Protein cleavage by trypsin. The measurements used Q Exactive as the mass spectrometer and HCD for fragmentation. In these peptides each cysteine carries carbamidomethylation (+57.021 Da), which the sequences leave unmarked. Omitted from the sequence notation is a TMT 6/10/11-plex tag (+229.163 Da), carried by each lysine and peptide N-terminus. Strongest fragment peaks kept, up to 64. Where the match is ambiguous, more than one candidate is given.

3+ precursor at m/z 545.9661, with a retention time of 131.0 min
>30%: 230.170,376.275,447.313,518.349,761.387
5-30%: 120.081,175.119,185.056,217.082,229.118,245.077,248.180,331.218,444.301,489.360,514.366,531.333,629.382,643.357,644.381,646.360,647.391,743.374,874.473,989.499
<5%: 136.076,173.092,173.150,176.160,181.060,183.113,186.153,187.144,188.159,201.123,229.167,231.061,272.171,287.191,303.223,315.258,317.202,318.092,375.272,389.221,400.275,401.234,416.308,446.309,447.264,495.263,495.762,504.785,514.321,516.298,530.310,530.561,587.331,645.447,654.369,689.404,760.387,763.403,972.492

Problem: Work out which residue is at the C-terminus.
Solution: Lysine, i.e. K.

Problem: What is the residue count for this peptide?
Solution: Number of residues: 11.

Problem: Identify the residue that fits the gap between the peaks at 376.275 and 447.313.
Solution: gap=71.038; residue=alanine (A); residue mass=71.037

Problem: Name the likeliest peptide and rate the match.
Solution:
* TLSDDLDEAAK [secure]

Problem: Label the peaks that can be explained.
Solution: {"y1": 376.275, "y2": 447.313, "y3": 518.349, "y4": 647.391, "b1": 331.218, "b2": 444.301, "b3": 531.333, "b4": 646.360, "b5": 761.387, "b6": 874.473, "b7": 989.499, "y4-H2O": 629.382, "b5-H2O": 743.374, "a1": 303.223, "a2": 416.308, "internal LS-H2O": 183.113, "internal LS": 201.123, "internal DE-CO": 217.082, "internal DL": 229.118, "internal DD": 231.061, "internal DE": 245.077, "internal SDD": 318.092, "whole tag": 230.170}